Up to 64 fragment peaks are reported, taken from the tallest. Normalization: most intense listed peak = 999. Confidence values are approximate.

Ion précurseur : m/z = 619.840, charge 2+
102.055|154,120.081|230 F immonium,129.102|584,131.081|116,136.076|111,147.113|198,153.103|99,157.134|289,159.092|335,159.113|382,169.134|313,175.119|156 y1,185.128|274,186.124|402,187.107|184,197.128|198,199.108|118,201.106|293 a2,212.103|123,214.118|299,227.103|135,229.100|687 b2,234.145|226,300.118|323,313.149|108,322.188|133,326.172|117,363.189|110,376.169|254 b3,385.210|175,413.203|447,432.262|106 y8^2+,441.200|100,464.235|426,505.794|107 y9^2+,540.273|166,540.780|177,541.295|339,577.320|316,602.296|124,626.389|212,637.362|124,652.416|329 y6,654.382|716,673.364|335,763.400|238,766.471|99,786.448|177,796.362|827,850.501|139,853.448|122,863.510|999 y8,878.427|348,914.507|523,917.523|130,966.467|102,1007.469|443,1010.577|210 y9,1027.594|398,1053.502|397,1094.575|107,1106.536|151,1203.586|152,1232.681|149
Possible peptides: {"PMFPNPPGLLR": 0.99}
Molecular formula: C58H91N15O13S; Calculated mass: 1237.6641 Da; Share of listed intensity explained: 20%; Cleavages seen: 4 of 10; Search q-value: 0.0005; Measured neutral mass: 1237.665 Da

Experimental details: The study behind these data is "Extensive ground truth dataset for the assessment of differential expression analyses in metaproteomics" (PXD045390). Enzyme: trypsin. Which instrument and fragmentation? Orbitrap Exploris 480 and HCD.